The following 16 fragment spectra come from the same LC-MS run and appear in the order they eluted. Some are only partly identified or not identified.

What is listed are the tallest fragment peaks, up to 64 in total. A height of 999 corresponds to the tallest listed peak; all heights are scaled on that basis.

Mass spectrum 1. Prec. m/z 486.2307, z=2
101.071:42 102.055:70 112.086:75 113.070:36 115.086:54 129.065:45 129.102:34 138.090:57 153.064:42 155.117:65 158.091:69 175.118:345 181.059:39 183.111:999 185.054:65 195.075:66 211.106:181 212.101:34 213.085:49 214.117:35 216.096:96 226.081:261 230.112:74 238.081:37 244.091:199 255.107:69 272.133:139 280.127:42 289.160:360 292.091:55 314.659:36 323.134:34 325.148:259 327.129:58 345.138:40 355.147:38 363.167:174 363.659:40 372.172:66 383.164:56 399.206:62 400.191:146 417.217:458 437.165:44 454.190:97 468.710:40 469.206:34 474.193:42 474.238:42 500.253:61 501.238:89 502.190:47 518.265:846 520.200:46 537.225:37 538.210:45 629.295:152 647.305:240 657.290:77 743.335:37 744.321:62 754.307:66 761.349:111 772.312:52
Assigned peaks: 101.071 imm. Q, 102.055 imm. E, 112.086 imm. R-NH3, 158.091 y1-NH3+, 175.118 y1+, 183.111 a2+, 211.106 b2+, 212.101 internal-TQ-H2O, 214.117 internal-VN, 216.096 internal-NE-CO, 226.081 internal-NE-H2O, 230.112 internal-TQ, 244.091 internal-NE, 272.133 y2-NH3+, 289.160 y2+, 325.148 b3+, 327.129 internal-NET-H2O, 345.138 internal-NET, 372.172 y6-H2O++, 399.206 y3-H2O+, 400.191 y3-NH3+, 417.217 y3+, 437.165 b4-NH3+, 454.190 b4+, 500.253 y4-H2O+, 501.238 y4-NH3+, 518.265 y4+, 537.225 b5-H2O+, 538.210 b5-NH3+, 629.295 y5-H2O+, 647.305 y5+, 743.335 y6-H2O+, 744.321 y6-NH3+, 761.349 y6+
ID: (pyro)-QVNETQNR (0.99)
Mass error: +0.0 ppm | Bonds covered: 6 of 7

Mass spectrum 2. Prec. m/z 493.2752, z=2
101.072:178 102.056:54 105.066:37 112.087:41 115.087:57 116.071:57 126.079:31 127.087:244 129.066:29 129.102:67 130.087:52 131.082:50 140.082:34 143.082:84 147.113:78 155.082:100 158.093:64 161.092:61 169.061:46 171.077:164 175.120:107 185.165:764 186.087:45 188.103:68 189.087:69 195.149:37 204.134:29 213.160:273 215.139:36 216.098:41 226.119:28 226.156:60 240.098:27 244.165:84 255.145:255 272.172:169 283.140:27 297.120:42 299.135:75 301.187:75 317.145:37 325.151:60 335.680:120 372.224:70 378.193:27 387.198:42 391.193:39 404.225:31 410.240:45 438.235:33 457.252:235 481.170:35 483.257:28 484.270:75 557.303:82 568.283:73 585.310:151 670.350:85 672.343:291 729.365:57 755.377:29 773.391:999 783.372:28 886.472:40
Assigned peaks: 101.072 imm. Q, 112.087 imm. R-NH3, 158.093 y1-NH3+, 161.092 internal-TS-CO, 171.077 internal-TS-H2O, 175.120 y1+, 185.165 a2+, 186.087 internal-QG, 188.103 internal-SQ-CO, 189.087 internal-TS, 195.149 b2-H2O+, 213.160 b2+, 215.139 internal-IT, 216.098 internal-SQ, 226.119 internal-QP, 255.145 y2-NH3+, 272.172 y2+, 283.140 internal-GQP, 299.135 internal-TSQ-H2O, 317.145 internal-TSQ, 378.193 y7-H2O++, 387.198 y7++, 457.252 y4+, 484.270 parent-H2O++, 568.283 y5-NH3+, 585.310 y5+, 672.343 y6+, 755.377 y7-H2O+, 773.391 y7+, 886.472 y8+
ID: VITSQGQPR (0.99)
Mass error: +0.6 ppm | Bonds covered: 7 of 8

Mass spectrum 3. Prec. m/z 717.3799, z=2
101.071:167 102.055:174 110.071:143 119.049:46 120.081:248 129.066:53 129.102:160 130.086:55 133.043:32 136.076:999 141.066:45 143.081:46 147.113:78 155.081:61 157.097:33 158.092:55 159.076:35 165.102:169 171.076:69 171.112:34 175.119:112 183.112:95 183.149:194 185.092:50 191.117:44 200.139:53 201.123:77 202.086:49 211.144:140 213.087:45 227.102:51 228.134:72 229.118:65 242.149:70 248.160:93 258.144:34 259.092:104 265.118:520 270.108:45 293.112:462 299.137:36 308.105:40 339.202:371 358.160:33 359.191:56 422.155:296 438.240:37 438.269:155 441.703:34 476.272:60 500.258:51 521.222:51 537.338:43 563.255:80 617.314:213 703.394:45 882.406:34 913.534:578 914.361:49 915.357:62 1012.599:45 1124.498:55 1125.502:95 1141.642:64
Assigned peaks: 101.071 imm. Q, 102.055 imm. E, 129.102 y1-H2O+, 130.086 y1-NH3+, 136.076 imm. Y, 147.113 y1+, 183.149 internal-PI-CO, 200.139 internal-QV-CO, 201.123 internal-EV-CO, 211.144 internal-PI, 228.134 internal-QV, 229.118 internal-EV, 242.149 internal-IQ, 248.160 y2+, 259.092 internal-EE, 265.118 a2+, 293.112 b2+, 339.202 internal-PIQ, 358.160 internal-EEV, 359.191 y3-H2O+, 422.155 b3+, 438.269 internal-VPIQ, 476.272 y4+, 521.222 b4+, 537.338 internal-PIQVV, 703.394 y6+, 913.534 y8+, 1012.599 y9+, 1141.642 y10+
ID: YEEVPIQVVETK (0.99)
Mass error: +0.2 ppm | Bonds covered: 7 of 11

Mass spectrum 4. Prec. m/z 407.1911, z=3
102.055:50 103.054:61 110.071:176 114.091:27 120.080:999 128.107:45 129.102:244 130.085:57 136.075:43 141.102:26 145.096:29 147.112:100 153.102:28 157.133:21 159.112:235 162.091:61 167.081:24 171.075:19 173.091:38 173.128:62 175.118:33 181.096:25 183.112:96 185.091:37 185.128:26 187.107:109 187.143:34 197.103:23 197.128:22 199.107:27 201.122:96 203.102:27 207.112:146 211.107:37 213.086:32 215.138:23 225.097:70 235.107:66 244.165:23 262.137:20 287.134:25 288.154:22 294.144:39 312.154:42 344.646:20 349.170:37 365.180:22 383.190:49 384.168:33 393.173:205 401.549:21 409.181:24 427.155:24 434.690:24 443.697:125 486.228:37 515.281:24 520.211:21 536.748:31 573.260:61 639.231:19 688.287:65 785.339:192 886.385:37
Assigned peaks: 110.071 imm. H, 120.080 imm. F, 129.102 y1-H2O+, 130.085 y1-NH3+, 147.112 y1+, 159.112 internal-SV-CO, 173.128 internal-VT-CO, 181.096 internal-TP-H2O, 183.112 internal-VT-H2O, 185.091 internal-PD-CO, 187.107 internal-SV, 197.103 internal-SH-CO, 199.107 internal-TP, 201.122 internal-VT, 207.112 a2+, 213.086 internal-PD, 225.097 internal-SH, 235.107 b2+, 262.137 y2+, 287.134 y5++, 288.154 internal-SVT, 344.646 y6++, 349.170 y3+, 384.168 y7-H2O++, 393.173 y7++, 427.155 internal-DSHS, 434.690 y8-H2O++, 443.697 y8++, 486.228 y4+, 536.748 y10++, 573.260 y5+, 639.231 internal-PDSHSD, 688.287 y6+, 785.339 y7+, 886.385 y8+
ID: FSVTPDSHSDK (0.99)
Mass error: -0.2 ppm | Bonds covered: 10 of 10

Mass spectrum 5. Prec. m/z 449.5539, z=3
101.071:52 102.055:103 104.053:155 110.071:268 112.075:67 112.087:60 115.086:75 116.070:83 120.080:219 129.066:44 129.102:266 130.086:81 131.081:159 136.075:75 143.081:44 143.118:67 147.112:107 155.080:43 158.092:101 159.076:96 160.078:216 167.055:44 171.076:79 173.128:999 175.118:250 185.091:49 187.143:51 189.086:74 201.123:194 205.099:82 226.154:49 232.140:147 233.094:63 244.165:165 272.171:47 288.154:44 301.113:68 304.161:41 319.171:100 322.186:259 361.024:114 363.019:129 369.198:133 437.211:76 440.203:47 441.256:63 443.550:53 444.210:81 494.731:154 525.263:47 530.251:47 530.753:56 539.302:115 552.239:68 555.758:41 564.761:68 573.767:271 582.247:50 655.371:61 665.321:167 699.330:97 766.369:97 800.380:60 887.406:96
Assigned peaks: 110.071 imm. H, 112.087 imm. R-NH3, 131.081 internal-SA-CO, 158.092 y1-NH3+, 159.076 internal-SA, 171.076 internal-TS-H2O, 173.128 a2+, 175.118 y1+, 189.086 internal-TS, 201.123 b2+, 232.140 y2+, 288.154 b3+, 369.198 y3+, 443.550 parent-H2O+++, 444.210 y8++, 494.731 y9++, 530.251 y10++, 530.753 y10++ isotope, 539.302 y5+, 564.761 y11-H2O++, 573.767 y11++, 699.330 y6+, 800.380 y7+, 887.406 y8+
ID: SLSATSTC(cam)GLHGR (0.99)
Mass error: -0.7 ppm | Bonds covered: 10 of 12

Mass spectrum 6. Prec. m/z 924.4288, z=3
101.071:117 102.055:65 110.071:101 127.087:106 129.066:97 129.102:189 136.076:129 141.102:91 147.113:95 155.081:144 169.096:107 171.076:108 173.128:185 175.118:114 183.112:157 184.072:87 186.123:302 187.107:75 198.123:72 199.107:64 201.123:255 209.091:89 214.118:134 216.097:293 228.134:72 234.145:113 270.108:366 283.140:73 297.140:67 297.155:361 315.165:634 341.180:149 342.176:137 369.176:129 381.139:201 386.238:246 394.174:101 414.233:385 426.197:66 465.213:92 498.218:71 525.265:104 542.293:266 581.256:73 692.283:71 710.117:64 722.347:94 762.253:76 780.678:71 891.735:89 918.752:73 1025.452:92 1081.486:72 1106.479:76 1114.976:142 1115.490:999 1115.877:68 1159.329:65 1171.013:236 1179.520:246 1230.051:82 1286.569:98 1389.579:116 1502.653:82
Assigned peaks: 101.071 imm. Q, 102.055 imm. E, 127.087 internal-PG-CO, 129.102 y1-H2O+, 136.076 imm. Y, 147.113 y1+, 155.081 internal-PG, 173.128 a2+, 183.112 b2-H2O+, 186.123 internal-NV-CO, 201.123 b2+, 214.118 internal-NV, 216.097 internal-TN, 228.134 internal-VQ, 234.145 y2+, 270.108 internal-PGD, 283.140 internal-QPG, 297.155 b3-H2O+, 315.165 b3+, 342.176 internal-NVQ, 369.176 internal-PGDV, 386.238 a4+, 394.174 y3+, 414.233 b4+, 465.213 y4+, 498.218 internal-PGDVE, 525.265 b5-NH3+, 542.293 b5+, 722.347 y6+, 918.752 parent-NH3+++, 1025.452 y9+, 1106.479 y20-H2O++, 1115.490 y20++, 1171.013 y21-NH3++, 1179.520 y21++, 1389.579 y12+
ID: VTNVQPGDVETEISNYSTDKEAC(cam)SK (0.99)
Mass error: +1.5 ppm | Bonds covered: 11 of 24

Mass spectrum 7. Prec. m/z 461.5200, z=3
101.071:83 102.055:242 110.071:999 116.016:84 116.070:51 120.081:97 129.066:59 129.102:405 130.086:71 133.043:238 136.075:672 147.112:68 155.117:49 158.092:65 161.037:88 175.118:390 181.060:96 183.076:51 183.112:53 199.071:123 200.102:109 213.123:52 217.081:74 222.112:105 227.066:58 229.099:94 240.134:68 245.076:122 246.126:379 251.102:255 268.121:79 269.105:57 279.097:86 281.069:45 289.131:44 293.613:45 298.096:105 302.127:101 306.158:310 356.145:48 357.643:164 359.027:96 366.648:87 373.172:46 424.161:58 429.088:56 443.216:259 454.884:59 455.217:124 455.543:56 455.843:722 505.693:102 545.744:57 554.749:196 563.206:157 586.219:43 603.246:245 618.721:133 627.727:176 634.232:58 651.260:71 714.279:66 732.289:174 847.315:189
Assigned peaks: 102.055 imm. E, 110.071 imm. H, 133.043 imm. C(cam), 136.075 imm. Y, 158.092 y1-NH3+, 175.118 y1+, 217.081 internal-ED-CO, 222.112 y3++, 227.066 internal-ED-H2O, 240.134 b2-H2O+, 245.076 internal-ED, 251.102 internal-DY-CO, 269.105 internal-HM, 279.097 internal-DY, 289.131 y2-NH3+, 293.613 y4-NH3++, 298.096 internal-C(cam)H, 302.127 y4++, 306.158 y2+, 356.145 b3-NH3+, 357.643 y5-H2O++, 366.648 y5++, 373.172 b3+, 424.161 y6++, 443.216 y3+, 455.843 parent-NH3+++, 505.693 y7++, 563.206 y8++, 586.219 y4-NH3+, 603.246 y4+, 618.721 y9-H2O++, 627.727 y9++, 634.232 b5-NH3+, 651.260 b5+, 714.279 y5-H2O+, 732.289 y5+, 847.315 y6+
ID: KEDYDEC(cam)HMR (0.99)
Mass error: -0.7 ppm | Bonds covered: 9 of 9

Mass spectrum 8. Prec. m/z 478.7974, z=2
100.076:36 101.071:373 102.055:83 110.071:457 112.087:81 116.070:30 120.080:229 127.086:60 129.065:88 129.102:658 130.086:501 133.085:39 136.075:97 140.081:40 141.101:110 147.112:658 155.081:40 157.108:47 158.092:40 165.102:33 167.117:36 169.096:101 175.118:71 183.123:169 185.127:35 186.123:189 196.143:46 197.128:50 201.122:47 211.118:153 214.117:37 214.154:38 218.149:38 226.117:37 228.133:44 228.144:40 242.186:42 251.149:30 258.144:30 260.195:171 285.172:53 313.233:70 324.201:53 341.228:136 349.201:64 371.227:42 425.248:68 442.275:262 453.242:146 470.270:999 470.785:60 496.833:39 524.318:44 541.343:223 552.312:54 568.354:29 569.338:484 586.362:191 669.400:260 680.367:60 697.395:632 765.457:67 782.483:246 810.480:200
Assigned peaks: 101.071 imm. Q, 102.055 imm. E, 112.087 imm. R-NH3, 129.102 y1-H2O+, 130.086 y1-NH3+, 147.112 y1+, 185.127 internal-AL, 211.118 b2-NH3+, 228.133 internal-VQ, 228.144 b2+, 242.186 y2-H2O+, 260.195 y2+, 285.172 b5++, 313.233 a3+, 324.201 b3-NH3+, 341.228 b3+, 349.201 b6++, 371.227 y3-NH3+, 442.275 a4+, 453.242 b4-NH3+, 470.270 b4+, 541.343 a5+, 552.312 b5-NH3+, 569.338 b5+, 669.400 a6+, 680.367 b6-NH3+, 697.395 b6+, 782.483 a7+, 810.480 b7+
ID: RALEVQIK (0.99)
Mass error: -1.3 ppm | Bonds covered: 6 of 7

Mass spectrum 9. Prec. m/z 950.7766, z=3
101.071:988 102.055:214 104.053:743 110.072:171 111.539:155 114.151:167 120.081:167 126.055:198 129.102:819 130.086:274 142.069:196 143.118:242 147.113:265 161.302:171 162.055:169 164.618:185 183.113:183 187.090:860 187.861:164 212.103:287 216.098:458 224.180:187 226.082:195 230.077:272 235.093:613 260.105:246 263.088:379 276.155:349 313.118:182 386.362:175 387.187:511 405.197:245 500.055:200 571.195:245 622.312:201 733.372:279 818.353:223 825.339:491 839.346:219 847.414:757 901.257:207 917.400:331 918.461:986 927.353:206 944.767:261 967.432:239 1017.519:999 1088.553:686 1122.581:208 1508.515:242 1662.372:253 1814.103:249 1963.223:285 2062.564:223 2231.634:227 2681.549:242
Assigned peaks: 101.071 imm. Q, 102.055 imm. E, 104.053 imm. M, 129.102 y1-H2O+, 130.086 y1-NH3+, 147.113 y1+, 216.098 internal-NT, 230.077 internal-ND, 235.093 a2+, 260.105 internal-MQ, 263.088 b2+, 276.155 y2+, 387.187 y3-H2O+, 405.197 y3+, 733.372 y6+, 825.339 b14++, 847.414 y7+, 917.400 b16++, 918.461 y8+, 944.767 parent-H2O+++, 1017.519 y9+, 1088.553 y10+
ID: MMQTENDLDKAQEDLAVANTNLEEK (0.90)
Mass error: +0.7 ppm | Bonds covered: 10 of 24

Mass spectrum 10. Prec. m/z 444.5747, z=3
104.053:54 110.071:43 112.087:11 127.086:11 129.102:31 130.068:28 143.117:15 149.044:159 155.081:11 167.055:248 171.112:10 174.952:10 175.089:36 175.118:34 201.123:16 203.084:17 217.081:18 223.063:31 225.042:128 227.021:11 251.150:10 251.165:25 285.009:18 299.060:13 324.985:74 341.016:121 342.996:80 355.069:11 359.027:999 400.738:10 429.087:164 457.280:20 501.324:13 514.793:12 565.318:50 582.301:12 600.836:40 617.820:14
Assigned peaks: 104.053 imm. M, 112.087 imm. R-NH3, 175.089 a2+, 175.118 y1+, 203.084 b2+, 251.165 y4++, 400.738 y7++, 457.280 y8++, 501.324 y4+, 514.793 y9++, 565.318 y10++, 600.836 y11++
ID: MATDLLADGIRR (0.90)
Mass error: -0.3 ppm | Bonds covered: 7 of 11

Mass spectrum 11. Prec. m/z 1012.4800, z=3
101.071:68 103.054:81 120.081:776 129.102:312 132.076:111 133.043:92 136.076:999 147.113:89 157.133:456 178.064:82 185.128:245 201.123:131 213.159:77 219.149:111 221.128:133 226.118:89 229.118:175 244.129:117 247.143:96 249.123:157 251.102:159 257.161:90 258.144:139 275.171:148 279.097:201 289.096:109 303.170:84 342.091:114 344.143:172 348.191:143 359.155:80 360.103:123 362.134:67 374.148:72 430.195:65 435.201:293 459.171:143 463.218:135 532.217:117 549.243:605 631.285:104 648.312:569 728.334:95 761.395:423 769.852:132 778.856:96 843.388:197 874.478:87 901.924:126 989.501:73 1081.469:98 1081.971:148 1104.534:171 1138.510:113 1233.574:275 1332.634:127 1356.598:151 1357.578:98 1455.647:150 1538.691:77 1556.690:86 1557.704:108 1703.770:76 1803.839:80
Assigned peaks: 101.071 imm. Q, 120.081 imm. F, 129.102 y1-H2O+, 133.043 imm. C(cam), 136.076 imm. Y, 147.113 y1+, 157.133 a2+, 185.128 b2+, 201.123 internal-VT, 213.159 internal-IV, 219.149 internal-FV-CO, 221.128 internal-TF-CO, 229.118 internal-EV, 244.129 internal-DK, 247.143 internal-FV, 249.123 internal-TF, 251.102 internal-YD-CO, 257.161 y2-H2O+, 258.144 y2-NH3+, 275.171 y2+, 279.097 internal-YD, 289.096 internal-C(cam)Q, 342.091 internal-EDD-H2O, 344.143 internal-DEV, 348.191 b3+, 359.155 internal-DKD, 360.103 internal-EDD, 374.148 internal-VNC(cam), 430.195 internal-ADKD, 435.201 y3+, 459.171 internal-VEDD, 463.218 b4+, 532.217 y4-NH3+, 549.243 y4+, 631.285 y5-NH3+, 648.312 y5+, 728.334 b13++, 761.395 y6+, 769.852 b14-H2O++, 778.856 b14++, 843.388 b15-H2O++, 874.478 y7+, 901.924 b16++, 989.501 y8+, 1081.469 b19++, 1081.971 b19++ isotope, 1104.534 y9+, 1233.574 y10+, 1332.634 y11+, 1356.598 b12+, 1455.647 b13+, 1538.691 b14-H2O+, 1556.690 b14+, 1557.704 b14+ isotope, 1703.770 b15+
ID: ALYDYTAADKDEVTFVEDDIIVNC(cam)QK (0.99)
Mass error: +2.1 ppm | Bonds covered: 17 of 25

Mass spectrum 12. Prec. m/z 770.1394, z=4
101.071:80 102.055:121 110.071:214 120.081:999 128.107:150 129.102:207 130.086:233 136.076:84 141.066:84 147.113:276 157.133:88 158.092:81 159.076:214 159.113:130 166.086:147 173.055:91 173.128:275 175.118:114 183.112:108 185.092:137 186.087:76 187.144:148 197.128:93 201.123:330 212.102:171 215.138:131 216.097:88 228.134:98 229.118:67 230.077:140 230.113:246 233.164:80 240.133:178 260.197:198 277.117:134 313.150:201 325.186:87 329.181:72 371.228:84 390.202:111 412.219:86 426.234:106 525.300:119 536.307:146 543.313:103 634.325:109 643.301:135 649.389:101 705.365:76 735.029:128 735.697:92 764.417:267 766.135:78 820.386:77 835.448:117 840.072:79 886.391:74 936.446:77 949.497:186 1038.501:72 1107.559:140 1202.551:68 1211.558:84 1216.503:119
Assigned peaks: 101.071 imm. Q, 102.055 imm. E, 120.081 imm. F, 129.102 y1-H2O+, 130.086 y1-NH3+, 141.066 internal-TG-H2O, 147.113 y1+, 158.092 internal-NA-CO, 159.076 internal-TG, 173.128 a2+, 183.112 b2-H2O+, 186.087 internal-NA, 187.144 internal-TI-CO, 197.128 internal-TI-H2O, 201.123 b2+, 212.102 internal-TQ-H2O, 215.138 internal-TI, 216.097 internal-TN, 228.134 internal-IN, 229.118 internal-DL, 230.077 internal-ND, 230.113 internal-TQ, 240.133 b3-H2O+, 260.197 y2+, 277.117 internal-FE, 329.181 b4+, 371.228 y3-H2O+, 390.202 internal-LFE, 412.219 b5-H2O+, 525.300 b6-H2O+, 536.307 y4+, 543.313 b6+, 649.389 y5+, 764.417 y6+, 835.448 y7+, 936.446 b17++, 949.497 y8+, 1107.559 y10+, 1211.558 y21++
ID: VTGATIINDTQDLREEDVGTNADLFEIK (0.90)
Mass error: +2.7 ppm | Bonds covered: 13 of 27

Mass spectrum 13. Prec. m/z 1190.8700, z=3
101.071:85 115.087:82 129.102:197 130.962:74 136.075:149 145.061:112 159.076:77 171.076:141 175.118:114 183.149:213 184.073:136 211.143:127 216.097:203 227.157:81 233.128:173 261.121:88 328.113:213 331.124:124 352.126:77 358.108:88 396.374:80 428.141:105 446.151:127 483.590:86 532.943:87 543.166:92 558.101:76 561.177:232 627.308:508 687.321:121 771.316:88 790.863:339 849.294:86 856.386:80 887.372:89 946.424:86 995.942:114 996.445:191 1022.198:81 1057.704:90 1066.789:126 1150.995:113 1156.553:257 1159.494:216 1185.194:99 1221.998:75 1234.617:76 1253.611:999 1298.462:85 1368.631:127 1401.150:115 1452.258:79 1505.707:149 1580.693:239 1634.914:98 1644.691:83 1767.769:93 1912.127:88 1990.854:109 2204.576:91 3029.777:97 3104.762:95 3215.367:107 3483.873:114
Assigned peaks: 101.071 imm. Q, 136.075 imm. Y, 145.061 b2+, 175.118 y1+, 183.149 internal-PI-CO, 211.143 internal-PI, 216.097 b3+, 233.128 internal-PY-CO, 261.121 internal-PY, 328.113 internal-DDP, 331.124 b4+, 428.141 b5-H2O+, 446.151 b5+, 543.166 b6-H2O+, 561.177 b6+, 627.308 y9++, 687.321 y4+, 771.316 b8+, 790.863 y12++, 946.424 y6+, 995.942 b19++, 996.445 b19++ isotope, 1150.995 b22-NH3++, 1156.553 y8+, 1159.494 b22++, 1185.194 parent-NH3+++, 1253.611 y9+, 1368.631 y10+, 1505.707 y25++, 1990.854 b19+, 3215.367 b29-H2O+
ID: SGADDDPITNTTDKPYLGEPDDPPLQMWYYR (0.90)
Mass error: -1.4 ppm | Bonds covered: 13 of 30

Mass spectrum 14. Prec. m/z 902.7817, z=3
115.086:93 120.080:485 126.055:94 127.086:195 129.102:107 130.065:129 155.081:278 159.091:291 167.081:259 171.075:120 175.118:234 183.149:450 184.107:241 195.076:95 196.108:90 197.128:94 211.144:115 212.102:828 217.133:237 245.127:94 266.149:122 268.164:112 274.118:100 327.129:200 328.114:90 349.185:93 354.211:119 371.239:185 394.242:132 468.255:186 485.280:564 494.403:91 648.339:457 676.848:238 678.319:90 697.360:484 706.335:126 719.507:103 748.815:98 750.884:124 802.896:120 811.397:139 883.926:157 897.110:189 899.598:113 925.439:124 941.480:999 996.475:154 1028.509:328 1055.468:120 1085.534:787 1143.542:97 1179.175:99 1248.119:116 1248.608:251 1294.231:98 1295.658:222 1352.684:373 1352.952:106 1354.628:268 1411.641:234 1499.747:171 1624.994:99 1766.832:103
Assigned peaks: 120.080 imm. F, 127.086 internal-GP-CO, 155.081 internal-GP, 159.091 imm. W, 175.118 y1+, 183.149 internal-PI-CO, 184.107 a2+, 195.076 b2-NH3+, 197.128 internal-PV, 211.144 internal-PI, 212.102 b2+, 217.133 internal-PF-CO, 245.127 internal-PF, 266.149 internal-PPA, 268.164 internal-GPI, 327.129 internal-PDN, 349.185 y6++, 354.211 y3-NH3+, 371.239 y3+, 394.242 internal-PPAK, 468.255 y4-NH3+, 485.280 y4+, 648.339 y12++, 676.848 y13++, 697.360 y6+, 706.335 b13++, 802.896 b15-NH3++, 811.397 b15++, 897.110 parent-NH3+++, 941.480 y8+, 996.475 b19-H2O++, 1028.509 y9+, 1085.534 y10+, 1248.119 y23++, 1295.658 y12+, 1352.684 y13+, 1354.628 b12+, 1411.641 b13+, 1499.747 y14+
ID: PNPPAKEDTWAFGPIGSPFPDNPVR (0.90)
Mass error: -0.2 ppm | Bonds covered: 11 of 24

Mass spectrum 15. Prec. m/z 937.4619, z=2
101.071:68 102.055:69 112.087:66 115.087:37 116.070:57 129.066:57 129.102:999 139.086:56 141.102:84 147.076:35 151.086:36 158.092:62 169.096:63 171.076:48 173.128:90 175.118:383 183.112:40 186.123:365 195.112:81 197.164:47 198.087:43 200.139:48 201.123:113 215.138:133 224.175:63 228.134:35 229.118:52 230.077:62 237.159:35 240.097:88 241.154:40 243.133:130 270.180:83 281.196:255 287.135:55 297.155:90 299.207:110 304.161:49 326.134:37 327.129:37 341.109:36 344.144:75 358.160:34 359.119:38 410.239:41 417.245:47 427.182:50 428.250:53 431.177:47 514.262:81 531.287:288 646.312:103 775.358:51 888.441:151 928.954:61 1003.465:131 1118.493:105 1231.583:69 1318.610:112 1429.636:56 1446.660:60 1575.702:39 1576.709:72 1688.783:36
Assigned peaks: 101.071 imm. Q, 102.055 imm. E, 112.087 imm. R-NH3, 158.092 y1-NH3+, 169.096 b2-NH3+, 173.128 internal-SL-CO, 175.118 y1+, 183.112 internal-SL-H2O, 186.123 b2+, 200.139 internal-NL-CO, 201.123 internal-SL, 215.138 internal-LE-CO, 228.134 internal-NL, 229.118 internal-LD, 230.077 internal-DN, 243.133 internal-LE, 281.196 b3-H2O+, 287.135 y2-NH3+, 299.207 b3+, 304.161 y2+, 341.109 internal-EDN-H2O, 344.144 internal-LDD, 358.160 internal-DLE, 359.119 internal-EDN, 410.239 b4-H2O+, 417.245 y3+, 428.250 b4+, 431.177 internal-SLDD, 514.262 y4-NH3+, 531.287 y4+, 646.312 y5+, 775.358 y6+, 888.441 y7+, 1003.465 y8+, 1118.493 y9+, 1231.583 y10+, 1318.610 y11+, 1429.636 y12-NH3+, 1446.660 y12+, 1575.702 y13+, 1576.709 y13+ isotope, 1688.783 y14+
ID: GKLEQSLDDLEDNLER (0.99)
Mass error: +1.5 ppm | Bonds covered: 14 of 15

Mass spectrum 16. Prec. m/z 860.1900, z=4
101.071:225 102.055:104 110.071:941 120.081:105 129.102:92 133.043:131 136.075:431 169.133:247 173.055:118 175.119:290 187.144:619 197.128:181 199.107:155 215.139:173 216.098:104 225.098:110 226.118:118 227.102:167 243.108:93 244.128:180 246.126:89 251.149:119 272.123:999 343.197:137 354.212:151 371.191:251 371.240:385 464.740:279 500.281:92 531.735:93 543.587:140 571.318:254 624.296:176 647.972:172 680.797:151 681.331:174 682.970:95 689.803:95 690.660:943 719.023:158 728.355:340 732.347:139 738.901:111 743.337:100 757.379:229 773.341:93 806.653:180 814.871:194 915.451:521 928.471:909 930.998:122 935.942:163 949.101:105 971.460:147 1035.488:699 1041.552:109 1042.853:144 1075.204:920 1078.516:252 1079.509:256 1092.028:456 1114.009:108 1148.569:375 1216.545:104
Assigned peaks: 101.071 imm. Q, 102.055 imm. E, 110.071 imm. H, 129.102 y1-H2O+, 187.144 a2+, 197.128 b2-H2O+, 215.139 b2+, 343.197 internal-QTL, 464.740 y8++, 732.347 y6+, 806.653 y28++++, 928.471 y8+, 1041.552 y9+, 1042.853 y27+++, 1075.204 y28+++, 1078.516 b19++
ID: TLPPQMDNIHESQTLHLEAQILPVDDNQLK (0.60)

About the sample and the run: The biological source of the sample is Brugia malayi. Sample conditions: material: whole worms; time: adult male; treatment: PNGase F deglycosylation in 18O water; extract: total tryptic peptides (no enrichment). Protein digestion was performed with trypsin. The measurements were made on Q Exactive.